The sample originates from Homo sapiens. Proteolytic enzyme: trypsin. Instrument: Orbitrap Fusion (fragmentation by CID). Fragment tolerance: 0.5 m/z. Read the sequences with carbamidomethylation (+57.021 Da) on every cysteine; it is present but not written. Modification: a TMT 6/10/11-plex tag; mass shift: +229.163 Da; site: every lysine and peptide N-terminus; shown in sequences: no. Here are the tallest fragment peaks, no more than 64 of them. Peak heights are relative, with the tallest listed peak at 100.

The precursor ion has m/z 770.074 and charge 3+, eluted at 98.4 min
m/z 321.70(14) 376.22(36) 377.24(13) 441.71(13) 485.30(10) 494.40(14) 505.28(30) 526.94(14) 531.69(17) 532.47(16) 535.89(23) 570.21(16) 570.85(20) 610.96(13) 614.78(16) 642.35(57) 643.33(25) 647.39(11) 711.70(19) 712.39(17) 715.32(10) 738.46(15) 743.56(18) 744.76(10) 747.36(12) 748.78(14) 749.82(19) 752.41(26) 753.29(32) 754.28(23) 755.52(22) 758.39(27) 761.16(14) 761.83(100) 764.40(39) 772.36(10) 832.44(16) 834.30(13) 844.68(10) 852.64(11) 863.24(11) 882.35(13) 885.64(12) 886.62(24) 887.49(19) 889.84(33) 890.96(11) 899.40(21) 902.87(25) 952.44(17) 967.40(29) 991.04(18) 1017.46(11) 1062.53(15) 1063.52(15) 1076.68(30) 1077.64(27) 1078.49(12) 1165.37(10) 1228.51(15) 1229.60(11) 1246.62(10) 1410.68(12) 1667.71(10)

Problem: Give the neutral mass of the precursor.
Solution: A neutral mass of 2307.200 Da follows from (m/z − 1.00728) × 3.

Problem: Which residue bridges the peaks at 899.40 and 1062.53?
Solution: Subtraction gives 163.13, which matches the residue mass of tyrosine (Y) (163.06).

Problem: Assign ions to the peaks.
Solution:
m/z 321.70: y3++ or b4++
m/z 376.22: y1+
m/z 377.24: y1+ isotope
m/z 494.40: b7++
m/z 505.28: y2+
m/z 531.69: y6++
m/z 535.89: b8-H2O++
m/z 610.96: y8++
m/z 614.78: b10-H2O++
m/z 642.35: y3+
m/z 643.33: y3+ isotope
m/z 711.70: y10++
m/z 753.29: y4-H2O+ or b5-H2O+
m/z 764.40: p-H2O+++
m/z 834.30: y12++ or b13++
m/z 886.62: b6+
m/z 899.40: y5+
m/z 902.87: b14++
m/z 967.40: b15++
m/z 1062.53: y6+
m/z 1246.62: b10+

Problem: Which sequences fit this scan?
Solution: VSLLEDTTSAYQEHEK
ID confidence: 0.99